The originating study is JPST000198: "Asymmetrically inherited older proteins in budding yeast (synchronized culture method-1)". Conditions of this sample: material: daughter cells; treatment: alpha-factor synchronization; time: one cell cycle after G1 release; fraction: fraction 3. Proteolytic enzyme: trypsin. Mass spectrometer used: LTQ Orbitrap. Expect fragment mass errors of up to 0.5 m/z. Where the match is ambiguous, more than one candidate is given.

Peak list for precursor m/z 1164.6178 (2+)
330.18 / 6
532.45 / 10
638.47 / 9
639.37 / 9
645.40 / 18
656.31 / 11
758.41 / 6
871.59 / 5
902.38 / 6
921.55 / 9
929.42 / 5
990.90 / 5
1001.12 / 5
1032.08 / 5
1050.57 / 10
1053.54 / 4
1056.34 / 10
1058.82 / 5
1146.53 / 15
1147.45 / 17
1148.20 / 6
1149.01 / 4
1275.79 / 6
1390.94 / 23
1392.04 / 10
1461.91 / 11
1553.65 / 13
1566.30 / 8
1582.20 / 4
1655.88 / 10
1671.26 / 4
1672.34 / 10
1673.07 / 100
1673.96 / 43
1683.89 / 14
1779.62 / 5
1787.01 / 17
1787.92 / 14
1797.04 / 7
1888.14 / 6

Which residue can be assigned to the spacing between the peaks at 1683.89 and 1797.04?
It works out to 113.15, which fits leucine or isoleucine (L/I) (residue mass 113.08).

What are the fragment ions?
y5	532.45
y6 +L	645.40
y7 +L	758.41
y8 +I	871.59
y11 +IMC(cam)	1275.79
y12 +D	1390.94
y13 +A	1461.91
y15 +PN	1673.07
y16 +N	1787.01
y17 +T	1888.14
y18^2 +L	1001.12
y19^2 +D	1058.82
b6	656.31
b10	1053.54
b15	1683.89
b16 +L	1797.04
b9-NH3	921.55
b14-NH3	1553.65
b6-H2O or y11^2	638.47
y15-NH3 or a15	1655.88
y12+i	1392.04
y15+i	1673.96
y16+i	1787.92

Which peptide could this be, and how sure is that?
IVDLTNPNADIMC(cam)ILLSNLAK
Chance of being right: 99%

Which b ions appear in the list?
b6, b10, b15 and b16.

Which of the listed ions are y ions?
y5, y6, y7, y8, y11, y12, y13, y15, y16, y17, y18 and y19.